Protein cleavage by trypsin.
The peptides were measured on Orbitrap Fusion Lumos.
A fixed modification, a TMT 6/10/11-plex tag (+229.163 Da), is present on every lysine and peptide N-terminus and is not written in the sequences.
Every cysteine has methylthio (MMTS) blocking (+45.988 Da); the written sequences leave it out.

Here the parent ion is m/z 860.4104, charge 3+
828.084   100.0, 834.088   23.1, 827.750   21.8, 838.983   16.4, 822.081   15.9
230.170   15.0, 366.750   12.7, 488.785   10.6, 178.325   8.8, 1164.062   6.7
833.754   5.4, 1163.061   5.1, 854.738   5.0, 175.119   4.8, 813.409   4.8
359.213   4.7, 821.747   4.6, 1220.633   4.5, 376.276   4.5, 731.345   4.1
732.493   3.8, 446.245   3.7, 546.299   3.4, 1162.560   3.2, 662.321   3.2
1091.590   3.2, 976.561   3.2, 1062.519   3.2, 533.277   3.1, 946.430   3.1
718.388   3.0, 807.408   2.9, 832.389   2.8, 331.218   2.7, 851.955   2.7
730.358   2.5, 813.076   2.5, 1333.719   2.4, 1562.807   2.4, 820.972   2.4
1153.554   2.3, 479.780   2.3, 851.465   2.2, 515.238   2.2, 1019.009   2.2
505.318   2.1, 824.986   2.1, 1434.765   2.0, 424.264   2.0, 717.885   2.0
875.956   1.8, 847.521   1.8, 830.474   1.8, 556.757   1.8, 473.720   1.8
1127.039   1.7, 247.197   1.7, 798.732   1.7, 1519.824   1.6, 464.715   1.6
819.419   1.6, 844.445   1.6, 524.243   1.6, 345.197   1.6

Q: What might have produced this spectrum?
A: ESSES[Phospho]TNTTIEDEDTKVR (95%)

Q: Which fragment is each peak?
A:
y1	175.119
intact tag	230.170
a1	331.218
b1	359.213
y4^2	366.750
y5^2	424.264
b2	446.245
y6-18^2	479.780
y6^2	488.785
b3	533.277
y7^2	546.299
b4	662.321
y10^2	717.885
y10^2 13C	718.388
b5-98	731.345
y4	732.493
p-98^3	827.750
b6-98	832.389
y5	847.521
p-17^3	854.738
y13^2	875.956
b7-98	946.430
y6	976.561
y7	1091.590
y8	1220.633
y9	1333.719
y10	1434.765

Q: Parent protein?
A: Calcium/calmodulin-dependent protein kinase type II subunit alpha (Camk2a, P11798), residues 329 to 346.

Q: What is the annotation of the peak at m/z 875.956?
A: The peak at m/z 875.956 is the ion y13^2, which here means the last 13 residues (TNTTIEDEDTKVR), charge 2+.